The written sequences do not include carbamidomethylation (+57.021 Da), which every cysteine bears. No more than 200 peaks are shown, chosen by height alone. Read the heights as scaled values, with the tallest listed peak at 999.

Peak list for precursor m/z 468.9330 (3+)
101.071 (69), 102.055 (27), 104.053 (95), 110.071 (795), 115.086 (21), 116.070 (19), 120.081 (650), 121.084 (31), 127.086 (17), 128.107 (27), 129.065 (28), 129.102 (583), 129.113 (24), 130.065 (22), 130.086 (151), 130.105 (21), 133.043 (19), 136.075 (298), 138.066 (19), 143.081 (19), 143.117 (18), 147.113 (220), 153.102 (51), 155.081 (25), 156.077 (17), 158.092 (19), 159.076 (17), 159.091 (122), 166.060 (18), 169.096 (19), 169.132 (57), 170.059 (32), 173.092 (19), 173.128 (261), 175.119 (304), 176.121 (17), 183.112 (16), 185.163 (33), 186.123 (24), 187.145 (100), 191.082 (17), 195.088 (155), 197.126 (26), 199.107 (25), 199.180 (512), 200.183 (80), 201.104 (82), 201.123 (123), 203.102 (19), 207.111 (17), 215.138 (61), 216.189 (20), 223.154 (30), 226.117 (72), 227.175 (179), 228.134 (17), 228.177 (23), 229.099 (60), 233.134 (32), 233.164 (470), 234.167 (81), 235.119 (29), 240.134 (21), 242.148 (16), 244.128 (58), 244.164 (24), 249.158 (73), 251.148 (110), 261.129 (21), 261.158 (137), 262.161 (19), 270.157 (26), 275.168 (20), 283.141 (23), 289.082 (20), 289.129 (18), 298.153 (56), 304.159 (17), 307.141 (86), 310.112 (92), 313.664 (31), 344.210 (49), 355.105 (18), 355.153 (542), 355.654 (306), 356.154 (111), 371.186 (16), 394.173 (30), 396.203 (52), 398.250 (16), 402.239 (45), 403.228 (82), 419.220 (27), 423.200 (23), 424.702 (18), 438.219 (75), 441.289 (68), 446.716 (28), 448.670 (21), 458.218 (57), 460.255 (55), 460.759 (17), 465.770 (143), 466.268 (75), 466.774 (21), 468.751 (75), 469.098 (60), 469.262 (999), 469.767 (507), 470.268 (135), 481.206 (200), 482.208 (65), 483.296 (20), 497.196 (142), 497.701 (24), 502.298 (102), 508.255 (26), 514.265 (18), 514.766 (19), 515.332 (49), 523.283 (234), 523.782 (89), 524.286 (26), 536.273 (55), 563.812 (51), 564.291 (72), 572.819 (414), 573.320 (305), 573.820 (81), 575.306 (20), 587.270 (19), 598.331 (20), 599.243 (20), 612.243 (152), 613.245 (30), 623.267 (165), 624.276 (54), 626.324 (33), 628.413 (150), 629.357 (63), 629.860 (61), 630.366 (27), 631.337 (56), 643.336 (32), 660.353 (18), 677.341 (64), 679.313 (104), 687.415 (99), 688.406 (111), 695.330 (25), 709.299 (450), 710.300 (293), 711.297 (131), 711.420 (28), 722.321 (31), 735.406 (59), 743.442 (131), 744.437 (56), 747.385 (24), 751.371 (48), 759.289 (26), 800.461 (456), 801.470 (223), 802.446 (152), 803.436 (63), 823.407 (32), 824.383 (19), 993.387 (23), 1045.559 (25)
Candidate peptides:
1. FIVDKDGKVVER (very high)
Modifications: none; Calculated monoisotopic mass: 1403.7773 Da; Precursor error: -0.1 ppm; Matched intensity: 24%; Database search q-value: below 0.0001; Source protein: Glutathione peroxidase (100677983, A0A7M7HDW6); Taxon: Nasonia vitripennis; Observed mass: 1403.777 Da; Order taken from the database: G7-K8
Explained peaks: y1 = 175.119, y2 = 304.159, y3 = 403.228, y4 = 502.298, y6 = 687.415, y6++ = 344.210, y7 = 802.446, y8++ = 465.770, y9 = 1045.559, y9++ = 523.283, y10++ = 572.819, y11++ = 629.357, b2 = 261.158, y1-NH3 = 158.092, y9-NH3++ = 514.766, y10-H2O++ = 563.812, a2 = 233.164, Imm-E = 102.055, Imm-F = 120.081, Imm-R = 129.113, Imm-F isotope = 121.084, y1 isotope = 176.121, a2 isotope = 234.167, b2 isotope = 262.161, y8++ isotope = 466.268, y8++ 2nd isotope = 466.774, y9++ isotope = 523.782, y9++ 2nd isotope = 524.286, y10++ isotope = 573.320, y10++ 2nd isotope = 573.820, y11++ isotope = 629.860, y11++ 2nd isotope = 630.366
Probable co-eluting peptide: ILPMSSCK/2 at m/z 468.24, with y1 = 147.113, b2 = 227.175, y2 = 307.141, y3 = 394.173, y4 = 481.206, y5 = 612.243, y6 = 709.299

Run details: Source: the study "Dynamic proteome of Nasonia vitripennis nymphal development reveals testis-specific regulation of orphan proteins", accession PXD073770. The sample was taken from Nasonia vitripennis. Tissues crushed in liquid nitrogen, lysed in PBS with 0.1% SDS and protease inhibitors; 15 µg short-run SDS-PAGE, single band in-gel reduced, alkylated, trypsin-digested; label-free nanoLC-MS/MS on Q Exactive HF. The enzyme used for digestion was trypsin. MS instrument: Q Exactive HF.